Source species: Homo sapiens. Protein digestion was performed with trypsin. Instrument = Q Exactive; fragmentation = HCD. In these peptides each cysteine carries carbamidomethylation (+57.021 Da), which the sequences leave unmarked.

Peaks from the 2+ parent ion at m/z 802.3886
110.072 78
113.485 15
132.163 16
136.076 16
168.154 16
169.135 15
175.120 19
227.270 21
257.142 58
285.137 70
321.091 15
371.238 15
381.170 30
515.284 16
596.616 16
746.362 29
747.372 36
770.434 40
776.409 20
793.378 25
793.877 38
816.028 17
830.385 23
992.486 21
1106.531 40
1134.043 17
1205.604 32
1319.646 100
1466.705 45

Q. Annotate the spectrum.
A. 110.072 imm H, 136.076 imm Y, 175.120 y1, 257.142 a2, 285.137 b2, 371.238 y3, 381.170 b3-H2O, 776.409 y6, 793.378 parent-H2O^2, 793.877 parent-NH3^2, 992.486 y8, 1106.531 y9, 1205.604 y10, 1319.646 y11, 1466.705 y12

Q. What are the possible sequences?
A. HFNVNTDYQNPVR
Estimated probability: 99%
Next best: n/a

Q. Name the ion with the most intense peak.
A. m/z 1319.646 corresponds to y11, i.e. the last 11 residues (NVNTDYQNPVR), charge 1+.

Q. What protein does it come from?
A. Tudor domain-containing protein 3 (TDRD3, Q9H7E2), residues 474 to 486.